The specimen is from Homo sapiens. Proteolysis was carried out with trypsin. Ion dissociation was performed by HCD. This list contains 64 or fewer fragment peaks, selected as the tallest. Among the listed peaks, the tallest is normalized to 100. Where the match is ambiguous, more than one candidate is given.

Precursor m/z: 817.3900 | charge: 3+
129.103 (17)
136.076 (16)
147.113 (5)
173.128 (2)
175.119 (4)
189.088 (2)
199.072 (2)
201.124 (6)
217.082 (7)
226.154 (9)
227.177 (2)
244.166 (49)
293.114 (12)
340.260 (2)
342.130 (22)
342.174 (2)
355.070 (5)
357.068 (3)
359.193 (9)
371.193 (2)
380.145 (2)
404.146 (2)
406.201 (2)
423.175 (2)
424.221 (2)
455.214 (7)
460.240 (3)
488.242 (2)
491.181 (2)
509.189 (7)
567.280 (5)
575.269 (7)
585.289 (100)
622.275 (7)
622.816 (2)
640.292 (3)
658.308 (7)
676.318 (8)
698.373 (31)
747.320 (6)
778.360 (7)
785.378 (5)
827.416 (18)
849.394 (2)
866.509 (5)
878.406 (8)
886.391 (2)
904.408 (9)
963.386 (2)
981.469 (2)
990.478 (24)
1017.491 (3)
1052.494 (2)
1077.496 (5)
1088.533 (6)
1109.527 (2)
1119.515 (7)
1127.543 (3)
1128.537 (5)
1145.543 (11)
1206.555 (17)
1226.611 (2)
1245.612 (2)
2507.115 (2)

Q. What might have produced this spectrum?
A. {"LSSTADTPMLAGVSEYELPEDPK": 0.99}

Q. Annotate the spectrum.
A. 147.113 is y1 +K | 244.166 is y2 +P | 359.193 is y3 +D | 585.289 is y5 +PE | 698.373 is y6 +L | 827.416 is y7 +E | 990.478 is y8 +Y | 1119.515 is y9 +E | 1206.555 is y10 +S | 201.124 is b2 +LS | 460.240 is b5 +STA | 575.269 is b6 +D | 676.318 is b7 +T | 904.408 is b9 +PM | 1017.491 is b10 +L | 1088.533 is b11 +A | 1145.543 is b12 +G | 129.103 is y1-H2O | 226.154 is y2-H2O | 567.280 is y5-H2O | 371.193 is b4-H2O | 658.308 is b7-H2O | 886.391 is b9-H2O | 1127.543 is b12-H2O | 1226.611 is b13-H2O | 173.128 is a2 | 189.088 is internal-ST | 199.072 is internal-DT-H2O | 217.082 is internal-DT | 293.114 is internal-EY | 342.130 is internal-PED | 380.145 is internal-SEY | 406.201 is internal-YEL | 455.214 is internal-LPED | 509.189 is internal-SEYE | 136.076 is immonium Y

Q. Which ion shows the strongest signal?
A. m/z 585.289 is y5: the last 5 residues (PEDPK), charge 1+.

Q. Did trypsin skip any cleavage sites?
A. No.